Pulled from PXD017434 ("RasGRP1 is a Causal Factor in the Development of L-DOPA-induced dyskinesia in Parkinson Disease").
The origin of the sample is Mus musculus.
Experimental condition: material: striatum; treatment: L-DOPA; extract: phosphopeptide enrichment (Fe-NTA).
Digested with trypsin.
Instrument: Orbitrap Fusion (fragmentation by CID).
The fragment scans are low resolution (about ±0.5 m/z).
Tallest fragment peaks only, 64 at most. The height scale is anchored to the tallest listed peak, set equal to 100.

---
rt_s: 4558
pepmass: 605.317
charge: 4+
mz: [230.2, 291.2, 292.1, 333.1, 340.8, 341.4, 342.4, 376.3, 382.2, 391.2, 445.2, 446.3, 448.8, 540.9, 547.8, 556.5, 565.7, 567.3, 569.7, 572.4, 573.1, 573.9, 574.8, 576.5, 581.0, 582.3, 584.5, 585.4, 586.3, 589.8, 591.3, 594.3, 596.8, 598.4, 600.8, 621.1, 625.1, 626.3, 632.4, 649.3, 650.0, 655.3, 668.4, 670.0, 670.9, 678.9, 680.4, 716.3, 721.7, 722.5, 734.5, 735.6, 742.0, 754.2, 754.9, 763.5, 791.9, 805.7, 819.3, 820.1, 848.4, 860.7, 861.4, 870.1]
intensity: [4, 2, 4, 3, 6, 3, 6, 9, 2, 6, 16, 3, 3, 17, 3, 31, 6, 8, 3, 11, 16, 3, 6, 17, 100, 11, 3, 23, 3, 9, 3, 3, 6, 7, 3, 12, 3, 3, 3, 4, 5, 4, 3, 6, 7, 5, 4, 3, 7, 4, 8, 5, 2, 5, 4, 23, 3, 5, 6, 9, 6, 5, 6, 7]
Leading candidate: (+229.16)-K(+229.16)YNTDC(+57.02)VQGLTHS(+79.97)K(+229.16)
Probability correct: 0.98
PTMs: a TMT 6/10/11-plex tag on the N-terminus, a TMT 6/10/11-plex tag on K1, carbamidomethylation on C6, phosphorylation on S13 and a TMT 6/10/11-plex tag on K14 | Calculated monoisotopic mass: 2417.2383 Da | Protein: Sodium/potassium-transporting ATPase subunit alpha-3 (Atp1a3, Q6PIC6) | Residues: 44-57 | Protein's organism: Mus musculus | Measured neutral mass: 2417.239 Da | Residues whose order the peaks leave open: K1-C6, V7-T11, H12-S13
Matched peaks:
- precursor-H3PO4 4+, 581.0
- y2-H3PO4, 445.2
- b6 2+ or y9-H3PO4 2+, 621.1
- y3-H3PO4, 582.3
- y1, 376.3
- y8 2+, 589.8
- y3, 680.4
- y2-H3PO4 13C, 446.3